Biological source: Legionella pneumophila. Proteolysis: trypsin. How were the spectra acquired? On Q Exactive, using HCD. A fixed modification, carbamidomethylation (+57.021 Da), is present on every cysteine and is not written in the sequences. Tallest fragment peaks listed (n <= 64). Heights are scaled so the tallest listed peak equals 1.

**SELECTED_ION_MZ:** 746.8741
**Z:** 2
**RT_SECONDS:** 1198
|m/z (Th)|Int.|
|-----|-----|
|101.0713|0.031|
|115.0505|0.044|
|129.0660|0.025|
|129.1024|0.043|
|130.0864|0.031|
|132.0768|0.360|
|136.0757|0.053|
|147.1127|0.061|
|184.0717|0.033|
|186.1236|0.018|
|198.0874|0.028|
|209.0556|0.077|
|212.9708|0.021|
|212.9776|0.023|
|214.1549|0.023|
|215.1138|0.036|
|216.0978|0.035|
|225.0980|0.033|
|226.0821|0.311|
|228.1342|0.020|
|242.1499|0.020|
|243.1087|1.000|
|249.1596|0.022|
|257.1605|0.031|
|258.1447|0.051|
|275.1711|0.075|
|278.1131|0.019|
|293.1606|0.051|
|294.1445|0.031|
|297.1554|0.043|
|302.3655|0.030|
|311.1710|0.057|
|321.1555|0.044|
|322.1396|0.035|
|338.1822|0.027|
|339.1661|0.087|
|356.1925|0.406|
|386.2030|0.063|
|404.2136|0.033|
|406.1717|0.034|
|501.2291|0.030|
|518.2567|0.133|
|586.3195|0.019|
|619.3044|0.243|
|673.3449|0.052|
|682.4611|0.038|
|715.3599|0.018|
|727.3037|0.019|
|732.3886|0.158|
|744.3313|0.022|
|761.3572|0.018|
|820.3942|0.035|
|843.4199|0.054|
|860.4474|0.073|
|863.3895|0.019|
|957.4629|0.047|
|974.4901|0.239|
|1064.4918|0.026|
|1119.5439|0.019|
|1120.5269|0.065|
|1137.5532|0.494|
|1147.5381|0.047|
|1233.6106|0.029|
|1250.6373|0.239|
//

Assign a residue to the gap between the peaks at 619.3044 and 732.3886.
Observed 113.0842, residue mass 113.0841, matched to leucine or isoleucine (L/I).

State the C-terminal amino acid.
Lysine, symbol K.

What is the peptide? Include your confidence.
NQIYNQLTNEQK, almost certain

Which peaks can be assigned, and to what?
b2 = 243.1087; y9 = 1137.5532; b3 = 356.1925; b2-NH3 = 226.0821; y5 = 619.3044; y10 = 1250.6373; y8 = 974.4901; y6 = 732.3886; y4 = 518.2567; b3-NH3 = 339.1661; y2 = 275.1711; y7 = 860.4474; y9-NH3 = 1120.5269; y3-H2O = 386.2030; y1 = 147.1127; y7-NH3 = 843.4199; immonium Y = 136.0757; y2-NH3 = 258.1447; y1-H2O = 129.1024; a2 = 215.1138; TN internal = 216.0978; YNQ internal = 406.1717; b2-H2O = 225.0980; y3 = 404.2136; y1-NH3 = 130.0864; immonium Q = 101.0713; y2-H2O = 257.1605; y4-NH3 = 501.2291; y10-NH3 = 1233.6106; TN-H2O internal = 198.0874; b3-H2O = 338.1822; QI-CO internal = 214.1549; b6-NH3 = 744.3313; QI internal = 242.1499; YN internal = 278.1131; y9-H2O = 1119.5439; b6 = 761.3572; y6-NH3 = 715.3599

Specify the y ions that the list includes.
y1, y2, y3, y4, y5, y6, y7, y8, y9 and y10.

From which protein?
Uncharacterized protein (JBJ86_13300, A0A130M4J2), residues 118 to 129 (not unique: other genes encoding it, 3).